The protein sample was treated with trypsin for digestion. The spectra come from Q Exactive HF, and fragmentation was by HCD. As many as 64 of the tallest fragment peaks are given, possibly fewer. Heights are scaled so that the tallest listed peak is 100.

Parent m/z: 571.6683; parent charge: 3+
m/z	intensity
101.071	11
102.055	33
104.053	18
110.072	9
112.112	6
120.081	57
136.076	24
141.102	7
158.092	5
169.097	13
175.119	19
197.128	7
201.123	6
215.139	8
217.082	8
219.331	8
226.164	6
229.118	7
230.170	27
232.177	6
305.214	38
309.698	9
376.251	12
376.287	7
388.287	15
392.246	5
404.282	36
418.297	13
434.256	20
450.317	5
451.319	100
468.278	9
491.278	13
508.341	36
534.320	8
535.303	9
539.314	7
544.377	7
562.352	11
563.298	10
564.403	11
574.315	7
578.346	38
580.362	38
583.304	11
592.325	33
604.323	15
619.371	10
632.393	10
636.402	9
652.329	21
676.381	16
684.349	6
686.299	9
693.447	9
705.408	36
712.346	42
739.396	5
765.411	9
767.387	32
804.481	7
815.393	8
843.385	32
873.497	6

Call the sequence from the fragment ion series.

With a charge of 3+, the precursor at m/z 571.6683 amounts to 1711.983 Da as a neutral molecule.

The y ions, taken from the C-terminus, build up from water plus a proton (19.018):
y1 451.319: +432.301 = K(+304.21)
y2 580.362: +129.043 = E
y3 693.447: +113.085 = L/I
What remains between the final y ion and the whole peptide (MH+)? 1019.54 = a gap, not read here

b-ion series, N-terminus onward, starting at 1.007 (a proton):
b1 376.251: +375.244 = A with the terminal +304.21
b2 491.278: +115.027 = D
b3 592.325: +101.047 = T
b4 705.408: +113.083 = L/I
b5 804.481: +99.073 = V

Across the two ladders, b 804.481 to the complement of y 693.447: 216.07 = perhaps D + T, or E + S (order unknown)

Together the steps give [TMTpro]-ADTLV[216.07]LEK[TMTpro], with each open stretch written as its mass. L is written for L/I.

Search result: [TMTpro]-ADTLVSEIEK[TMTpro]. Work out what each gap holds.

Gap 216.07 -> SE (216.075)
Peptide mass: 1711.985 Da (calculated).

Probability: 99%
Annotated peaks:
- y1, 451.319
- y1²⁺, 226.164
- y2, 580.362
- y3, 693.447
- b1, 376.251
- b2, 491.278
- b3, 592.325
- b4, 705.408
- b5, 804.481
- y2-H2O, 562.352
- b3-H2O, 574.315
- b6-H2O, 873.497
- E immonium, 102.055
- intact tag, 305.214